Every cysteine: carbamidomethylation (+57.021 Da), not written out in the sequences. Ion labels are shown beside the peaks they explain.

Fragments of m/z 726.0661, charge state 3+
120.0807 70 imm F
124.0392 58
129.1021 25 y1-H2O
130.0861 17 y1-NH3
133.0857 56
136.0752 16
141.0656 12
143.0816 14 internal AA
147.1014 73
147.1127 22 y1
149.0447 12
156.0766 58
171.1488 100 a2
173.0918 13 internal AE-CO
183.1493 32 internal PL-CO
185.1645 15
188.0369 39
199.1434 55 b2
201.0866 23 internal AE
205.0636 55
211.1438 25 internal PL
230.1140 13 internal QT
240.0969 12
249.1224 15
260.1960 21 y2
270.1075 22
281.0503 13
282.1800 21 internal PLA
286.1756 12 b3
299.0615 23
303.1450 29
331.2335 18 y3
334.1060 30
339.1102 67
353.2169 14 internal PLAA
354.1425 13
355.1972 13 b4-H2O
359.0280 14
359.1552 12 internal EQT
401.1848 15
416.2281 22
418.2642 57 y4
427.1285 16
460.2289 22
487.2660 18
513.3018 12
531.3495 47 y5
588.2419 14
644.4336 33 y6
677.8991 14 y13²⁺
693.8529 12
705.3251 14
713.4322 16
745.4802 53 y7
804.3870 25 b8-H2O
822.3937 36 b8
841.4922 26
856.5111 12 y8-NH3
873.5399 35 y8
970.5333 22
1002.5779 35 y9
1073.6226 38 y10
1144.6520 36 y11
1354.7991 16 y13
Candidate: VVSSQSSFPLAAEQTIISALK
P(correct): 99%
Formula: C97H162N24O32
Error: -1.0 ppm
Explained intensity: 53%
Backbone bonds with an ion: 14 of 20
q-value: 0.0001
Precursor neutral mass: 2175.176 Da

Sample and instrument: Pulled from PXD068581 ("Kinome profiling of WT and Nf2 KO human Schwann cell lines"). The origin of the sample is Homo sapiens. enzyme=trypsin. MS/MS on Q Exactive HF, fragmentation by HCD.